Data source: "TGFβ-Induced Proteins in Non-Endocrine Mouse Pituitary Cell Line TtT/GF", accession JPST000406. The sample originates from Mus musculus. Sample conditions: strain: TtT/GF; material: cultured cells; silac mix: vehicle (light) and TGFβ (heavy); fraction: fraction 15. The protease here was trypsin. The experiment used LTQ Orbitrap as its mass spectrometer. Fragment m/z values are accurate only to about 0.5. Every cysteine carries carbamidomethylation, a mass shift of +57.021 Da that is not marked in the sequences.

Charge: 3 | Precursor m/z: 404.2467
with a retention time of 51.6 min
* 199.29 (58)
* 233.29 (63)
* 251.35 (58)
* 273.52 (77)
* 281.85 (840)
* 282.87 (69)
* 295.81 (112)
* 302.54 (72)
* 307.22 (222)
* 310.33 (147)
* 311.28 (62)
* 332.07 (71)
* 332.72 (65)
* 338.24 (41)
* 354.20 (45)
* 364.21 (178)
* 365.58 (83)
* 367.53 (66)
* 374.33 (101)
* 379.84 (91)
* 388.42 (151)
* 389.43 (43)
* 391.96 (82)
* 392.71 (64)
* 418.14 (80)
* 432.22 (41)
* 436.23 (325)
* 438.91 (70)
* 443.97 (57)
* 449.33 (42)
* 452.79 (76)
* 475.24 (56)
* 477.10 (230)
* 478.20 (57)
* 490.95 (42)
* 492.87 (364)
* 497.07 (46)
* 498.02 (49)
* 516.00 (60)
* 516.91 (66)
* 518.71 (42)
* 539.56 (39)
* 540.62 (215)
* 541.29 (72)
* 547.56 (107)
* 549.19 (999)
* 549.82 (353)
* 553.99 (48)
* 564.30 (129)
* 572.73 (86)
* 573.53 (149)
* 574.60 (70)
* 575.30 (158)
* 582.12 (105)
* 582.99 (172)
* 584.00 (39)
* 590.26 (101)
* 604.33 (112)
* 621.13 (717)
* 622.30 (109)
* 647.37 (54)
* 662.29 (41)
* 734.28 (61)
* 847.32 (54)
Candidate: ILHLLGQEGPK[Label:13C(6)]
Confidence in the match: very strong
Monoisotopic mass: 1209.7177 Da
Error: +0.5 ppm
Bonds covered: 7 of 10
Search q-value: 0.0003
Protein: Coatomer subunit gamma-1 (Copg1, Q9QZE5)
Residues: 455-465
Observed mass: 1209.718 Da
Order not fixed by the main ion series: G9-K11
Annotated peaks:
mz,ion
307.22,y3
436.23,y4
564.30,y5
621.13,y6
492.87,y9 2+
549.19,y10 2+
364.21,b3
590.26,b5
295.81,b5 2+
647.37,b6
388.42,b7 2+
452.79,b8 2+
604.33,y6-NH3
622.30,y6 13C